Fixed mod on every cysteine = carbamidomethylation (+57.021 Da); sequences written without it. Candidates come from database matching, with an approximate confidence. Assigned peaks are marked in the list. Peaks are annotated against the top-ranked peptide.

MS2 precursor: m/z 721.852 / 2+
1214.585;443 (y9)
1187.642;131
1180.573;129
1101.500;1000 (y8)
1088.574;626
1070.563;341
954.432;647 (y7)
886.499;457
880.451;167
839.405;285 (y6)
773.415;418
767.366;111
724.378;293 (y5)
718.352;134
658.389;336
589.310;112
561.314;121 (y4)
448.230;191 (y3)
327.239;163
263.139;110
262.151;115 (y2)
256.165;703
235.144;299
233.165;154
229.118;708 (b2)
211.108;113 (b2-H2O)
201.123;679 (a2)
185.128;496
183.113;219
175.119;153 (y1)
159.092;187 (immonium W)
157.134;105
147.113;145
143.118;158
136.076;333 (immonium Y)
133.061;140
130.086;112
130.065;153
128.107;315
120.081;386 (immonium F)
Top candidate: EVIFDDYLWSR
Estimated confidence: near certain, 99%
Not ruled out: none in contention
PTMs: none
Bond coverage: 9 of 10
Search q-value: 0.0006
Observed mass: 1441.689 Da
Residues the ladder does not order: E1-V2

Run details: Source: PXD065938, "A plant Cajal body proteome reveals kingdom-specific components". The sample under study is from Nicotiana benthamiana. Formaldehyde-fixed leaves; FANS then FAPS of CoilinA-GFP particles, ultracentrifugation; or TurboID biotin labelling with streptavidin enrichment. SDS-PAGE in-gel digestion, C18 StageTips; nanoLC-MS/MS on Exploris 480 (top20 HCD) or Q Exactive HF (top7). Sample conditions: material: leaf; extract: streptavidin-enriched biotinylated proteins; treatment: biotin labelling; method: Q Exactive HF, top7; pooled peak list. The proteins were cleaved with trypsin. The software merged each recognised isotope cluster into one peak at charge 1.